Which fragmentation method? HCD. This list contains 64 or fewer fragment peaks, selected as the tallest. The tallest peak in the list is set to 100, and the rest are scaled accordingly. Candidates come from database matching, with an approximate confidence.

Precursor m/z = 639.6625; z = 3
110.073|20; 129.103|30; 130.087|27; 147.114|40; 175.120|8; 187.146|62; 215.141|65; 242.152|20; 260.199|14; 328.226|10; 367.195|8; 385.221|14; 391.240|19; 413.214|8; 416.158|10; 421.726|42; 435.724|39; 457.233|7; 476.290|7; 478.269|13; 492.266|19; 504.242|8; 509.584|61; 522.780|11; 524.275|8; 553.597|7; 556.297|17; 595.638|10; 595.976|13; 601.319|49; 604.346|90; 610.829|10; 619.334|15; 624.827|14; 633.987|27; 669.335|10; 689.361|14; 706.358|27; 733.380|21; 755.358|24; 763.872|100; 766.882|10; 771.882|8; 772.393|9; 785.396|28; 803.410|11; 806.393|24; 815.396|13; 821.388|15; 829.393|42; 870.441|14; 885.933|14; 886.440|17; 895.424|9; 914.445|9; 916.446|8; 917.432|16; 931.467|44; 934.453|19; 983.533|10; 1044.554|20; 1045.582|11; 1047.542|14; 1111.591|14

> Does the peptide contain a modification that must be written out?
No, none to report.

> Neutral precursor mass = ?
(m/z − 1.00728) × 3 = 1915.966 Da.

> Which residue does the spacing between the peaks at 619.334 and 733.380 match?
Delta = 114.046; match: asparagine (N) (residue mass 114.043).

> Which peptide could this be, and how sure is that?
DLRPHNHLQHYDMLK
Reliability: 99%

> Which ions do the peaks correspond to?
imm H	110.073
y1-H2O	129.103
y1-NH3	130.087
y1	147.114
internal-LQ	242.152
y2	260.199
b6++	367.195
b3	385.221
y3	391.240
internal-HYD	416.158
b7++	435.724
b8++	492.266
y8++	524.275
b9++	556.297
b5-H2O	601.319
b5	619.334
b10++	624.827
precursor-NH3+++	633.987
y5	669.335
b11++	706.358
b6	733.380
b12-NH3++	755.358
b12++	763.872
y12++	766.882
y6	806.393
b13++	829.393
b7	870.441
b14++	885.933
b14++ 13C	886.440
y7-H2O	916.446
y7-NH3	917.432
y7	934.453
b8	983.533
y8	1047.542
b9	1111.591

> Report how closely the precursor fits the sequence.
By calculation the m/z is 639.6565, which means an error of +9.5 ppm.

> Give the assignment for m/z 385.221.
Peak m/z 385.221 -> b3: the first 3 residues (DLR), charge 1+.